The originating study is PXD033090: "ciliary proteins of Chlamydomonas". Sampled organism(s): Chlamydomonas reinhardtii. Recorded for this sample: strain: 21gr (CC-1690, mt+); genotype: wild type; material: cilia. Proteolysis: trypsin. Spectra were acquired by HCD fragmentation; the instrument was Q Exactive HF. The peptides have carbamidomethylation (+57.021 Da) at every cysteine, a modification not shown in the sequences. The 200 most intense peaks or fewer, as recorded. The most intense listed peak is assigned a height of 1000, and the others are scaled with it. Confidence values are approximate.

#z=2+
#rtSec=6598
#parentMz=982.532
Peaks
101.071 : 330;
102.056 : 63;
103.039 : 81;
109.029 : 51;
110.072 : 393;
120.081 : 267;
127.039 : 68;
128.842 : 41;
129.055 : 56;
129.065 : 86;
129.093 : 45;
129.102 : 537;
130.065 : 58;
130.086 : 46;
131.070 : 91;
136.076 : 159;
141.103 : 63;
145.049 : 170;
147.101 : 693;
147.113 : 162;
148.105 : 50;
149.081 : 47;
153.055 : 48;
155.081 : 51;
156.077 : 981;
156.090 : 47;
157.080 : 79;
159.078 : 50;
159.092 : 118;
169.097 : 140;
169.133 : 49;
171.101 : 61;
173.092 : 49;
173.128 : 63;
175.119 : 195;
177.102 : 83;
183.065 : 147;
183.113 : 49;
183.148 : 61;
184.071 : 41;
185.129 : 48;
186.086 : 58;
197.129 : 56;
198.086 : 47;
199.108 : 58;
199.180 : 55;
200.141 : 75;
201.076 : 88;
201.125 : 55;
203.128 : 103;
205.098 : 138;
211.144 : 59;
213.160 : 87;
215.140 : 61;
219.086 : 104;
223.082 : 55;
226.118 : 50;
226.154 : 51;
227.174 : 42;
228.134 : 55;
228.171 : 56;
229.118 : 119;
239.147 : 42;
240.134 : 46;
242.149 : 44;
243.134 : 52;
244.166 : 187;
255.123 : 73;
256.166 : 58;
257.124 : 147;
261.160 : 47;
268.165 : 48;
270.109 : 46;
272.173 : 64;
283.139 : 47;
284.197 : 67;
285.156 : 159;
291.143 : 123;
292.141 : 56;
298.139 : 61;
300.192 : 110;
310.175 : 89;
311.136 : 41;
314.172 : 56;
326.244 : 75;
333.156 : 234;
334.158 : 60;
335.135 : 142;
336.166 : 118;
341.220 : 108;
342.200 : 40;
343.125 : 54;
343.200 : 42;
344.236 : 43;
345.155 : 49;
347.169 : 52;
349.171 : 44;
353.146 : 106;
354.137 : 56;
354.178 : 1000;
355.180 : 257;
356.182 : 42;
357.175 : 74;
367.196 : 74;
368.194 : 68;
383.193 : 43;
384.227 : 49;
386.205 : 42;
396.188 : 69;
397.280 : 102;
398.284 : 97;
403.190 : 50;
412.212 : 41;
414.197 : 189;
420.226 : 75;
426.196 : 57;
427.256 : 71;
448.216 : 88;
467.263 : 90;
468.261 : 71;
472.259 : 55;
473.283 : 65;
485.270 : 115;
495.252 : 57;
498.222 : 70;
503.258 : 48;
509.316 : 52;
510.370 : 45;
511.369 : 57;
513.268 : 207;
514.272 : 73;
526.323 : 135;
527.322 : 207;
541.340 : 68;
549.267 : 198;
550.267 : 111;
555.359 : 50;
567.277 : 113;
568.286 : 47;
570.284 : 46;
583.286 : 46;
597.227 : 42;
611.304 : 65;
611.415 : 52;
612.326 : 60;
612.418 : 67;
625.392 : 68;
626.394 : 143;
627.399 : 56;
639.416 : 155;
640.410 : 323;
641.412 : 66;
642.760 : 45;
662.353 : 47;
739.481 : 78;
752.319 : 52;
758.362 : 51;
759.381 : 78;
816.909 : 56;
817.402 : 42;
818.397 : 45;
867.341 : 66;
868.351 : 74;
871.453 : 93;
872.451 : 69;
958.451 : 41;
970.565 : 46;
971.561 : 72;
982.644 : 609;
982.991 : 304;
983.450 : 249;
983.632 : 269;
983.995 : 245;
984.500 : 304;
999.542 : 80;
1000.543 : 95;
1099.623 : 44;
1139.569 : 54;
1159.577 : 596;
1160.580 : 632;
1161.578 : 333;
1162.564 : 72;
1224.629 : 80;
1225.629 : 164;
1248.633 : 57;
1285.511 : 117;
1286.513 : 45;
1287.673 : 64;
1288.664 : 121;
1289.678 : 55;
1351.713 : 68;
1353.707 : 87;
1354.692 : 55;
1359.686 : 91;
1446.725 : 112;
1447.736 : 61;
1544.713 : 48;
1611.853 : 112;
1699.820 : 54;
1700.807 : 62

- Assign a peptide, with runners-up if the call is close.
  VEQGVVKPGDEVIFLPTH - 0.99

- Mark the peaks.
  y1+ +H 156.08 | y2+ +T 257.12 | y3+ +P 354.18 | y4+ +L 467.26 | y11+ 1224.63 | b2+ +VE 229.12 | b3+ +Q 357.18 | b4+ +G 414.20 | b5+ +V 513.27 | y3-H2O+ 336.17 | b4-H2O+ 396.19 | b5-H2O+ 495.25 | a2+ 201.13 | a4+ 386.21 | a5+ 485.27 | internal-GVV 256.17 | internal-PGD 270.11 | internal-QGV 285.16 | internal-EVI 342.20 | internal-QGVV 384.23 | internal-PGDEV 498.22 | internal-PGDEVI 611.30 | Q immonium 101.07 | E immonium 102.06 | H immonium 110.07 | F immonium 120.08 | y1+ M+1 157.08 | y3+ M+1 355.18 | y3+ M+2 356.18 | b5+ M+1 514.27